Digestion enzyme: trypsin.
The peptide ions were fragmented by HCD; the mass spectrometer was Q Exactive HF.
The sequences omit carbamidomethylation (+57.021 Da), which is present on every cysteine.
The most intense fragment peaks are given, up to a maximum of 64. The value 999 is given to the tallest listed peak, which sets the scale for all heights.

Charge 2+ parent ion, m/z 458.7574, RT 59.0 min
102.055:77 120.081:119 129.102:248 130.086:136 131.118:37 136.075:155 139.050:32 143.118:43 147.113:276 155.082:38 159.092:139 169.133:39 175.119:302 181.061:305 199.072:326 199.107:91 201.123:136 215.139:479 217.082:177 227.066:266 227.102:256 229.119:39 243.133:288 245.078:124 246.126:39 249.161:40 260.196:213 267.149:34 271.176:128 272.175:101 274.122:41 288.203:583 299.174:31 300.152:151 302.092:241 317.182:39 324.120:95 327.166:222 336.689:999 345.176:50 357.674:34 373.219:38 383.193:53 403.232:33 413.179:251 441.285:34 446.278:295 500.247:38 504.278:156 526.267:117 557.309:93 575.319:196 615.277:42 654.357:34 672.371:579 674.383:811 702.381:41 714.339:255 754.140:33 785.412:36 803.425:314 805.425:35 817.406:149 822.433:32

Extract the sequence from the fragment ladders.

The precursor at m/z 458.7574, charge 2+, has a neutral mass of 915.500 Da.

The y series goes from the C-terminus, and its starting value is water plus a proton (19.018):
y1 175.119: +156.101 = R
y2 288.203: +113.084 = L/I
y3 403.232: +115.029 = D
y4 504.278: +101.046 = T
y6 674.383: +170.105 = tentatively A + V, or G + L/I, order unknown
y7 803.425: +129.042 = E
Subtract the last y ion from the whole peptide (MH+): 113.08 = L/I

The b series goes from the N-terminus, and its starting value is a proton (1.007):
b2 243.133: +242.126 = tentatively E + L/I, or K + N, order unknown
b3 300.152: +57.019 = G

From b 300.152, y 504.278 and the neutral mass: 113.08 = L/I

Matched peptide: IEGITDIR. Calculated mass: 915.503 Da. Telling L from I takes more than these masses.

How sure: 99%
Annotation:
102.055 → immonium E
175.119 → y1
215.139 → a2
243.133 → b2
271.176 → y2-17
288.203 → y2
300.152 → b3
403.232 → y3
504.278 → y4
674.383 → y6
785.412 → y7-18
803.425 → y7